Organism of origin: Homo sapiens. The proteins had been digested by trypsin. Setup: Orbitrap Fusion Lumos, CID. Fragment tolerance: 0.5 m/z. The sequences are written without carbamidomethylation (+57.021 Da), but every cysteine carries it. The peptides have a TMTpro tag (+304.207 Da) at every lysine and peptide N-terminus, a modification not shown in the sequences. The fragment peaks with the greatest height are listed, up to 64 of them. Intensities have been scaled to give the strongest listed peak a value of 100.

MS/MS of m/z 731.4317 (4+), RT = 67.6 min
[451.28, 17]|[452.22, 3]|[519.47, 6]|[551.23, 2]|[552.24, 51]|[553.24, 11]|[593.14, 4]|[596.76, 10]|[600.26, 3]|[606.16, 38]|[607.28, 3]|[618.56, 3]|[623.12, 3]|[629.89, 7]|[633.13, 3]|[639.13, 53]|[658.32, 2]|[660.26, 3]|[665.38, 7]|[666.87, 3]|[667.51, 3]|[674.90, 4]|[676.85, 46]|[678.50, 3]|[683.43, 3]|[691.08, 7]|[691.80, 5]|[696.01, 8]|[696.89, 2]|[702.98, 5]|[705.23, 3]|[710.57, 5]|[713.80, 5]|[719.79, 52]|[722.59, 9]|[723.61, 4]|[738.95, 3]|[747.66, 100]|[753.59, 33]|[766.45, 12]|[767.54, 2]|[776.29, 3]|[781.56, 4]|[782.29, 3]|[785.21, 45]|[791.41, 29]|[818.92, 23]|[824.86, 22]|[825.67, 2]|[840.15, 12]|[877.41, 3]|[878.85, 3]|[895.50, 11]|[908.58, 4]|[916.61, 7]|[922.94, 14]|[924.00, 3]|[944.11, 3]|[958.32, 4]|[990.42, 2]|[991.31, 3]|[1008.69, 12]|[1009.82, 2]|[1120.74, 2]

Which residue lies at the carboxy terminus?
K, lysine.

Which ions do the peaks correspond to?
451.28 (y1); 552.24 (y2); 665.38 (y3); 766.45 (y4); 895.50 (y5); 1008.69 (y6); 596.76 (y13^3+); 840.15 (b10^2+); 908.58 (b11^2+); 606.16 (b11^3+); 639.13 (b12^3+); 676.85 (b13^3+); 719.79 (b14^3+); 753.59 (b15^3+); 791.41 (b16^3+); 824.86 (b17^3+ or y17-18^3+); 452.22 (y1 iso1); 553.24 (y2 iso1); 767.54 (y4 iso1); 1009.82 (y6 iso1)

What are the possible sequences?
QKGDVVLQSDHVIETLTK
Probability correct: 99%

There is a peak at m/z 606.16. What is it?
The peak at m/z 606.16 is the ion b11^3+, which here means the first 11 residues (QKGDVVLQSDH), charge 3+.